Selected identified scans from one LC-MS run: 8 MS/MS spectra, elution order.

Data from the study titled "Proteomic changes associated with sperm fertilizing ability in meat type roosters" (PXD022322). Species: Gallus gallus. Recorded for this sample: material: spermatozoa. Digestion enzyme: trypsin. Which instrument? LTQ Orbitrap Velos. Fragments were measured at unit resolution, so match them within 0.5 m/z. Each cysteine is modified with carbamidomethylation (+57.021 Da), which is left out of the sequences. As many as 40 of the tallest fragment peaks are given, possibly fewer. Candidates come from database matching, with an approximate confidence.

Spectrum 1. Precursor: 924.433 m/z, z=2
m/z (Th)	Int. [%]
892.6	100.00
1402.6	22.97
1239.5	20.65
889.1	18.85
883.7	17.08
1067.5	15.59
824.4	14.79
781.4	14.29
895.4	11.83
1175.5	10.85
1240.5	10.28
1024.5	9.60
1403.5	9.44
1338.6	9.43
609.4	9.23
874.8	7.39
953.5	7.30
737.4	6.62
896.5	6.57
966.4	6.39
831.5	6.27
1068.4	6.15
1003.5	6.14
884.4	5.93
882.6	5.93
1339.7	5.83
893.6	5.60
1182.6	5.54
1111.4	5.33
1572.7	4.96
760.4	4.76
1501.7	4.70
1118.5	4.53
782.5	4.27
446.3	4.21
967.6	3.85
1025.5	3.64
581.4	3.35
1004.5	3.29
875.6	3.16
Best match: KFAVYGDTAASGNNM[+15.9949]TGK
P(correct): 0.99
Calculated monoisotopic mass: 1846.8520 Da | Explained intensity: 51%
Explained peaks:
- y7, 737.4
- y8 +S, 824.4
- y9 +A, 895.4
- y10 +A, 966.4
- y11 +T, 1067.5
- y12 +D, 1182.6
- y13 +G, 1239.5
- y14 +Y, 1402.6
- y15 +V, 1501.7
- y16 +A, 1572.7
- b4, 446.3
- b5 +Y, 609.4
- b7 +GD, 781.4
- b8 +T, 882.6
- b9 +A, 953.5
- b10 +A, 1024.5
- b11 +S, 1111.4
- a5, 581.4
- b7+i, 782.5
- y9+i, 896.5
- y10+i, 967.6
- b10+i, 1025.5
- y11+i, 1068.4
- y13+i, 1240.5
- y14+i, 1403.5

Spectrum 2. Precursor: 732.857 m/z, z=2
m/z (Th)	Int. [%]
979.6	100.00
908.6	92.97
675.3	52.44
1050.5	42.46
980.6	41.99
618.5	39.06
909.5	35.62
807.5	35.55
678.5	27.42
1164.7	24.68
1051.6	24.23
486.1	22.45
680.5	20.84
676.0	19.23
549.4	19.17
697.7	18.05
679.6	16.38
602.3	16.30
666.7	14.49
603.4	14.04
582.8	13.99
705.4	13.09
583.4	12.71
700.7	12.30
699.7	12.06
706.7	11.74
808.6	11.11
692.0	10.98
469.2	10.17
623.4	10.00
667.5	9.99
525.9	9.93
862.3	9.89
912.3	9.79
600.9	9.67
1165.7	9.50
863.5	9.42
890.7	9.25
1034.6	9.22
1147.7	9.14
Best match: DNANAATEEFVKR
P(correct): 0.99
Calculated monoisotopic mass: 1463.7005 Da | Explained intensity: 69%
Explained peaks:
- y4, 549.4
- y5 +E, 678.5
- y6 +E, 807.5
- y7 +T, 908.6
- y8 +A, 979.6
- y9 +A, 1050.5
- y9^2, 525.9
- y10 +N, 1164.7
- y10^2, 582.8
- y11^2 +A, 618.5
- y12^2 +N, 675.3
- b5, 486.1
- b5-17, 469.2
- y6+i, 808.6
- y7+i, 909.5
- y8+i, 980.6
- y9+i, 1051.6
- y10+i, 1165.7

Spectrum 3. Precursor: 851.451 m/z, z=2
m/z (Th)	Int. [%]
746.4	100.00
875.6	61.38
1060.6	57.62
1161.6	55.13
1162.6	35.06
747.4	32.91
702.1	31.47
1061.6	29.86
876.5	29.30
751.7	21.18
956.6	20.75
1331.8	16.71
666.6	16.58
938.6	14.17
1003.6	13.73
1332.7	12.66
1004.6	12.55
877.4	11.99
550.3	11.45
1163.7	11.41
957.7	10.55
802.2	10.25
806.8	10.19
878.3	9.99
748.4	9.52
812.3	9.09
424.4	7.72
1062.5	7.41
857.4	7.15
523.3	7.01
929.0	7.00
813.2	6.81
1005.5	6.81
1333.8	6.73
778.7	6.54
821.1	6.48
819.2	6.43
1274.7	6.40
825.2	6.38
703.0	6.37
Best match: VTVAGLTGKEPVQCSR
P(correct): 0.99
Calculated monoisotopic mass: 1700.8880 Da | Explained intensity: 80%
Explained peaks:
- y4, 550.3
- y6 +PV, 746.4
- y7 +E, 875.6
- y8 +K, 1003.6
- y9 +G, 1060.6
- y10 +T, 1161.6
- y11 +L, 1274.7
- y12 +G, 1331.8
- y12^2, 666.6
- y13^2 +A, 702.1
- y14^2 +V, 751.7
- y15^2 +T, 802.2
- b10, 956.6
- y7-18, 857.4
- b6-18, 523.3
- b10-18, 938.6
- y6+i, 747.4
- y7+i, 876.5
- b10+i, 957.7
- y9+i, 1061.6
- y10+i, 1162.6
- y12+i, 1332.7

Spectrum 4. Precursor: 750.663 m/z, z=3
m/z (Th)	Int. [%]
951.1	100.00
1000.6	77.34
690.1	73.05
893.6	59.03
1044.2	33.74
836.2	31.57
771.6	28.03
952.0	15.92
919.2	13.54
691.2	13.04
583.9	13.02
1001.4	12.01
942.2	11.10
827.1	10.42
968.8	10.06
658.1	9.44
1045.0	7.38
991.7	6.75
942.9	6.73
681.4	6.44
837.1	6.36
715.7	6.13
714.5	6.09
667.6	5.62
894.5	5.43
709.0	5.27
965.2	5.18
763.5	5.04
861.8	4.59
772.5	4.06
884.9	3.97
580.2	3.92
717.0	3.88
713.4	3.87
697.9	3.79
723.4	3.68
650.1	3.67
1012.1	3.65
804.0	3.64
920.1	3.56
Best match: YSVDDEYPDLSVHNNHM[+15.9949]AK
P(correct): 0.98
Calculated monoisotopic mass: 2248.9695 Da | Explained intensity: 70%
Explained peaks:
- y10^2, 583.9
- y12^2 +PD, 690.1
- y13^2 +Y, 771.6
- y14^2 +E, 836.2
- y15^2 +D, 893.6
- y16^2 +D, 951.1
- y17^2 +V, 1000.6
- y18^2 +S, 1044.2
- b5, 580.2
- y14-18^2, 827.1
- y16-18^2, 942.2

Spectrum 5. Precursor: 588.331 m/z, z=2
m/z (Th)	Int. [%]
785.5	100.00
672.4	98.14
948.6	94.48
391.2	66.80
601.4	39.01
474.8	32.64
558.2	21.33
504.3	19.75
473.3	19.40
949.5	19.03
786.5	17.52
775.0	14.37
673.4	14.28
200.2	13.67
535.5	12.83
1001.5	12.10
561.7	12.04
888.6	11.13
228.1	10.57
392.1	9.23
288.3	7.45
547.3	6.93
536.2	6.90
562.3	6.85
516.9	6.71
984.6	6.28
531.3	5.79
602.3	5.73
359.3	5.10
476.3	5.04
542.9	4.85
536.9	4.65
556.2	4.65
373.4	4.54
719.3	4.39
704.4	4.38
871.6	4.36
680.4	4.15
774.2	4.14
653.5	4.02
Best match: NLYLAQNAIR
P(correct): 0.99
Calculated monoisotopic mass: 1174.6459 Da | Explained intensity: 86%
Explained peaks:
- y2 +IR, 288.3
- y3 +A, 359.3
- y4 +N, 473.3
- y5 +Q, 601.4
- y6 +A, 672.4
- y7 +L, 785.5
- y8 +Y, 948.6
- y8^2, 474.8
- y9^2 +L, 531.3
- b2 +NL, 228.1
- b3 +Y, 391.2
- b4 +L, 504.3
- b8, 888.6
- b9 +I, 1001.5
- b5-17, 558.2
- b8-17, 871.6
- b9-17, 984.6
- a2, 200.2
- a4, 476.3
- b3+i, 392.1
- y5+i, 602.3
- y6+i, 673.4
- y7+i, 786.5
- y8+i, 949.5

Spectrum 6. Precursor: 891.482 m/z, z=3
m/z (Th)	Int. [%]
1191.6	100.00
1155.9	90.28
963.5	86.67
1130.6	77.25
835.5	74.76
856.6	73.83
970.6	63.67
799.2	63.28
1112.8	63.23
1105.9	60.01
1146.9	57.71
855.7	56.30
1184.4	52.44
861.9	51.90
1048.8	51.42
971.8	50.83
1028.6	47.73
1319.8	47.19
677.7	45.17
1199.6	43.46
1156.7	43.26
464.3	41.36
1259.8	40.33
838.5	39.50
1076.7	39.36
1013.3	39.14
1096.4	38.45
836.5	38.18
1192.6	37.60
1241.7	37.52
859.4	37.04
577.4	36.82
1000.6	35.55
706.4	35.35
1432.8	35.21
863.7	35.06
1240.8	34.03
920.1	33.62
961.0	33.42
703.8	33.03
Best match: LRQLATSQTLQLQDLQEELTSTR
P(correct): 0.99
Calculated monoisotopic mass: 2671.4141 Da | Explained intensity: 51%
Explained peaks:
- y4, 464.3
- y5 +L, 577.4
- y6 +E, 706.4
- y7 +E, 835.5
- y8 +Q, 963.5
- y9 +L, 1076.7
- y10 +D, 1191.6
- y11 +Q, 1319.8
- y12 +L, 1432.8
- b10, 1112.8
- b11 +Q, 1240.8
- b12^2 +L, 677.7
- b14^2 +QD, 799.2
- b15^2 +L, 855.7
- b18^2 +QEE, 1048.8
- b20^2 +LT, 1155.9
- b21^2 +S, 1199.6
- y7+i, 836.5
- y10+i, 1192.6

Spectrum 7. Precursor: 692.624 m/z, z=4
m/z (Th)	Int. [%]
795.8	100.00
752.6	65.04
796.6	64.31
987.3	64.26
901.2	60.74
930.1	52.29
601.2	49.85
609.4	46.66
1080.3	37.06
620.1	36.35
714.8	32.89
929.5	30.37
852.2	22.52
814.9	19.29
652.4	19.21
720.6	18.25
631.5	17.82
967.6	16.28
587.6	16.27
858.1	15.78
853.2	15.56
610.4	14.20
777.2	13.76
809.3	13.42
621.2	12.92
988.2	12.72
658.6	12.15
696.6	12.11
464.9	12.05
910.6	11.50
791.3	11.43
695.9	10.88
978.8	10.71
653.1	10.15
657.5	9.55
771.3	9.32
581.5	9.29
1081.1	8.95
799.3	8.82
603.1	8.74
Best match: PVELGLWDGPLSLSEVEQKPAHPLR
P(correct): 0.99
Calculated monoisotopic mass: 2766.4705 Da | Explained intensity: 48%
Explained peaks:
- y12^2, 695.9
- y13^2 +L, 752.6
- y16^2 +PLS, 901.2
- y16^3, 601.2
- y17^2 +G, 929.5
- y17^3, 620.1
- y18^2 +D, 987.3
- y19^2 +W, 1080.3
- y19^3, 720.6
- y23^3, 858.1
- b6, 609.4
- b8 +WD, 910.6
- b9 +G, 967.6
- a6, 581.5
- b6+i, 610.4

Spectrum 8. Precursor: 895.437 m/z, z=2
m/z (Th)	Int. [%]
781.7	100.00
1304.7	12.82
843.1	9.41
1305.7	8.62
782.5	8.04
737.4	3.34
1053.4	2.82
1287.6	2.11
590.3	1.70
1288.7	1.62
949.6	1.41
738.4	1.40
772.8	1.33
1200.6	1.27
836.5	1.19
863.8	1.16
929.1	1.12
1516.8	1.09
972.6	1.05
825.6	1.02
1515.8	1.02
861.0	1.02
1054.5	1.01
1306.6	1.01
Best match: DIPCPEELVFTVDQK
P(correct): 0.99
Calculated monoisotopic mass: 1788.8604 Da | Explained intensity: 82%
Explained peaks:
- y5, 590.3
- y6 +F, 737.4
- y11, 1304.7
- y13^2 +PC, 781.7
- b9, 1053.4
- b10 +F, 1200.6
- y11-17, 1287.6
- y6+i, 738.4
- b9+i, 1054.5
- y11-17+i, 1288.7
- y11+i, 1305.7